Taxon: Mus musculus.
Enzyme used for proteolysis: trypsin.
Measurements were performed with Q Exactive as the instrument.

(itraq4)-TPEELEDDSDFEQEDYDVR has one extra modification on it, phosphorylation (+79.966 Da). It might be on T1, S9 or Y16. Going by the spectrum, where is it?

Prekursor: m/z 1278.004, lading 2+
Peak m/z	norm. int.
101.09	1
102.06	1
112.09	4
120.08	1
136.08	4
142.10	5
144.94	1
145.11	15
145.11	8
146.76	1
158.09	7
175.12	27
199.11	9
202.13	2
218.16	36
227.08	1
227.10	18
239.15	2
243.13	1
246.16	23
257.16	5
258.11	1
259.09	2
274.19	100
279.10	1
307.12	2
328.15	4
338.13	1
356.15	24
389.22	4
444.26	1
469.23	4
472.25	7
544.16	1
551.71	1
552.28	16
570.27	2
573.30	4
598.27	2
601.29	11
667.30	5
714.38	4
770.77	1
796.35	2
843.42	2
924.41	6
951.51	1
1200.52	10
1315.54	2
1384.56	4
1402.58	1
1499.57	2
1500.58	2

S9 carries the modification: (itraq4)-TPEELEDDS(ph)DFEQEDYDVR. The signal assigned to y4 at 552.28, y7 at 924.41 and y9 at 1200.52 is compatible with S9 and not with Y16. Supporting ion data: b1 at 246.16, b3 at 472.25 and b4 at 601.29. Fit: S9, not T1.

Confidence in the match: 99%
Annotated peaks: imm. E (102.06); imm. R-NH3 (112.09); imm. F (120.08); imm. Y (136.08); whole tag (145.11); y1-NH3 (158.09); y1 (175.12); internal PE-CO (199.11); a1 (218.16); internal PE (227.10); internal EL (243.13); b1 (246.16); y2-NH3 (257.16); internal EQ (258.11); internal EE (259.09); y2 (274.19); internal DY (279.10); internal PEE-H2O (338.13); internal PEE (356.15); y3 (389.22); a3 (444.26); internal PEEL (469.23); b3 (472.25); y4 (552.28); a4 (573.30); internal PEELE (598.27); b4 (601.29); y5 (667.30); b5 (714.38); y6 (796.35); b6 (843.42); y7 (924.41); y9 (1200.52); y10 (1315.54); y11-H3PO4 (1384.56)